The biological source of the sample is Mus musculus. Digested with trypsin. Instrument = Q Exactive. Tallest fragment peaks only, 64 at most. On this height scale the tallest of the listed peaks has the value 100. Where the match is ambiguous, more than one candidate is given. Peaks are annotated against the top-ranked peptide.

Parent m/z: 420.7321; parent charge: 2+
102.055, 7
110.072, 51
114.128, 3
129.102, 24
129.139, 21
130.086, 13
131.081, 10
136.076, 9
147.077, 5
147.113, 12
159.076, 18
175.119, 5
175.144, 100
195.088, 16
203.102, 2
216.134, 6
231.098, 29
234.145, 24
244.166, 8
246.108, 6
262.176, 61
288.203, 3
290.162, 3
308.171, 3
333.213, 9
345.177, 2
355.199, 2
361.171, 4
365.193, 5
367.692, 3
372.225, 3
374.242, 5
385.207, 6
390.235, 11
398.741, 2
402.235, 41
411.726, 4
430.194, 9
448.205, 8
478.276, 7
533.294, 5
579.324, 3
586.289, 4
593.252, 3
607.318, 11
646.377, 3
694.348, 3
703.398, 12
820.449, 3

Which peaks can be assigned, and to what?
immonium E at 102.055, immonium H at 110.072, y1-H2O at 129.102, y1-NH3 at 130.086, y1 at 147.113, b2 at 195.088, y2-H2O at 216.134, y2 at 234.145, b3-H2O at 290.162, b3 at 308.171, y3-H2O at 345.177, b4 at 365.193, p-H2O²⁺ at 411.726, b5 at 478.276, y5 at 533.294, a6 at 579.324, b6 at 607.318, y6 at 646.377, b7 at 694.348, y7 at 703.398

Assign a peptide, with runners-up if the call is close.
HGIGLESK (99%)

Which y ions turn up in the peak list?
y1, y2, y5, y6 and y7.